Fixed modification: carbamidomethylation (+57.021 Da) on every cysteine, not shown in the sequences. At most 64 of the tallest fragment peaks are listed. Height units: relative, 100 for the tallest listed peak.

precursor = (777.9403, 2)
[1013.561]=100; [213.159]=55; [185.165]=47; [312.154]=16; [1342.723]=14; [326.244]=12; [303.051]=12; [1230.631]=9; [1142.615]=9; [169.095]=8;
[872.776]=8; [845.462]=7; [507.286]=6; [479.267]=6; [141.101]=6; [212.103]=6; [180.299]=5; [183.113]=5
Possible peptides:
#1 VILSEPATIT(+27.99)NAAVK | 20%
#2 VILSEPAT(+27.99)ITNAAVK | 20%
Same sequence; the site is what is uncertain.
Measured neutral mass: 1553.866 Da
Assignments under the best match: y8 = 845.462, y10 = 1013.561, y10^2 = 507.286, y11 = 1142.615, y13 = 1342.723, b2 = 213.159, b3 = 326.244, a2 = 185.165, int. PA-CO = 141.101, int. PA = 169.095

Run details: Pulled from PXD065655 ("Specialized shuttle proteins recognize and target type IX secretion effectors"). Sample origin: Flavobacterium johnsoniae. Sample conditions: strain: CJ1827 (streptomycin-resistant derivative of ATCC 17061); material: cell lysate; medium: Casitone Yeast Extract (CYE); extract: anti-GFP co-immunoprecipitation after DSSO cross-linking. The enzyme used for digestion was trypsin. The instrument used was Q Exactive Plus. Fragments with a clear isotope pattern were recalculated as singly charged ions.